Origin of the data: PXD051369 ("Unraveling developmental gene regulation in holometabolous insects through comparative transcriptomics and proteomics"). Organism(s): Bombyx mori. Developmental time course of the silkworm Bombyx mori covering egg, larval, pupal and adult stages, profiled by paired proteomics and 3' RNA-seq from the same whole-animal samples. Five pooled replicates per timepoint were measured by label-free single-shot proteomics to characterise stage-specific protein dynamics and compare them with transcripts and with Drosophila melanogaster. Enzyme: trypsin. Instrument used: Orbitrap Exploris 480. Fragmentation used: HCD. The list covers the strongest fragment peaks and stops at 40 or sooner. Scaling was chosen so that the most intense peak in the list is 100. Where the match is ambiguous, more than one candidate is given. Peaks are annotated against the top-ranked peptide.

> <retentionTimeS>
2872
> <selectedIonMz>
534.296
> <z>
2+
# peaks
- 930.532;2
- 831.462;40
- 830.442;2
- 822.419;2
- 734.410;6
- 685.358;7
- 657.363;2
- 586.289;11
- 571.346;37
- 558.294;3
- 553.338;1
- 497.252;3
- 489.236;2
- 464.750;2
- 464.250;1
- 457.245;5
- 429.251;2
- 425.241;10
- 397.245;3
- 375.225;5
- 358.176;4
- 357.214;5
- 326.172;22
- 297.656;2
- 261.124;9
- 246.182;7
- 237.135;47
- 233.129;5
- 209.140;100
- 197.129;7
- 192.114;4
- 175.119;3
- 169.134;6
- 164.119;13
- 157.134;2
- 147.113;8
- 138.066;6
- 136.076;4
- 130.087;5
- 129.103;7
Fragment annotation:
209.140,a2
237.135,b2
831.462,y7
571.346,y5
326.172,int PVE
586.289,int PYPVE
425.241,int PVEV
261.124,int PY
147.113,y1
129.103,y1-H2O
197.129,int VP
246.182,y2
685.358,int PYPVEV
734.410,y6
169.134,int VP-CO
233.129,int PY-CO
357.214,y3-H2O
375.225,y3
130.087,y1-NH3
457.245,int VPYP
358.176,int PYP
136.076,immonium Y
497.252,b4
822.419,b7
930.532,y8
489.236,int YPVE
297.656,b5 2+
553.338,y5-H2O
Ranking: {"HVPYPVEVK": "99%"}
Formula: C51H78N12O13
Intensity explained: 90%
Bond coverage: 8 of 8
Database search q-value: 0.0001
Protein's organism: Bombyx mori
Measured neutral mass: 1066.577 Da
Order not fixed by the main ion series: none